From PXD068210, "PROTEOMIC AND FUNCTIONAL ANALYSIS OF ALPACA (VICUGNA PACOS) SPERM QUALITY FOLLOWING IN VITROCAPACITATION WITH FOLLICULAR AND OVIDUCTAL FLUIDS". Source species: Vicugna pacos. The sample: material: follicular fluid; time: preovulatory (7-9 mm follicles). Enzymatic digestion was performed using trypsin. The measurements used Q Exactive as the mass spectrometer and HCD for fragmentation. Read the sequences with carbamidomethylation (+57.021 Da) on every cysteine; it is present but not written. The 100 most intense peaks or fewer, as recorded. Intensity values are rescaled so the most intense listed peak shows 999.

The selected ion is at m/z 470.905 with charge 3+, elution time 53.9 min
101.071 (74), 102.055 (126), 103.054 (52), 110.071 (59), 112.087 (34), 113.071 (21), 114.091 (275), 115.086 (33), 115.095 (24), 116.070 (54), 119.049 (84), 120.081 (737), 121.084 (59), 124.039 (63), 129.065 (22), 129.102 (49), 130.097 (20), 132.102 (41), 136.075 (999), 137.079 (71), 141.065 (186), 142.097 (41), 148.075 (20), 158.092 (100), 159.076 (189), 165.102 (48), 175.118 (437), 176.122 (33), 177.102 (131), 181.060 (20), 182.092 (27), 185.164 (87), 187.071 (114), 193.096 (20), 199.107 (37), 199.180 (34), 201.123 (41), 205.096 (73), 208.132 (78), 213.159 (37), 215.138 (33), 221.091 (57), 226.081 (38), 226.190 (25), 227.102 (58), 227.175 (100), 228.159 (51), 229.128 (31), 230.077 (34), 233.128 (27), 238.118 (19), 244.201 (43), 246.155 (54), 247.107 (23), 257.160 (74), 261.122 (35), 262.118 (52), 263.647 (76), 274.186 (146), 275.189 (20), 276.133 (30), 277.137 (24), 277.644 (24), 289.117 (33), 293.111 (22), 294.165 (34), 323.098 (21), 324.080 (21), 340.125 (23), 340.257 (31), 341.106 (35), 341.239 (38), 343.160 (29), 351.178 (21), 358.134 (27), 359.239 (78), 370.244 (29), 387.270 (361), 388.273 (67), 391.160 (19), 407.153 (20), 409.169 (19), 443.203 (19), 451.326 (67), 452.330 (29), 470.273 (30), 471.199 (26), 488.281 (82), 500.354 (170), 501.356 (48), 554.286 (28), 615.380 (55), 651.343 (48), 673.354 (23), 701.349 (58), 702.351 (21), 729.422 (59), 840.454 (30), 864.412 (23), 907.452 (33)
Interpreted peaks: 175.12 y1, 274.19 y2, 387.27 y3, 500.35 y4, 615.38 y5, 729.42 y6, 187.07 b2, 407.15 b4, 158.09 y1-NH3, 257.16 y2-NH3, 370.24 y3-NH3, 840.45 y7-NH3, 159.08 a2, 177.10 int GF-CO, 185.16 int LV-CO, 193.10 int YG-CO, 199.18 int IL-CO, 205.10 int GF, 213.16 int LV, 221.09 int YG, 227.18 int IL, 230.08 int ND, 276.13 int FQ, 293.11 int EY, 343.16 int NDI, 358.13 int QND, 101.07 imm Q, 102.06 imm E, 112.09 imm R-NH3, 120.08 imm F, 136.08 imm Y, 121.08 imm F isotope, 137.08 imm Y isotope, 176.12 y1 isotope, 275.19 y2 isotope, 388.27 y3 isotope, 501.36 y4 isotope
Proposed peptide: GEYGFQNDILVR [almost certain]
Intensity explained: 63%; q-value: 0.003; Protein: Albumin (ALB, A0A6I9IHM8); Location: 422-433; Measured neutral mass: 1409.693 Da; Termini: one end was not made by the enzyme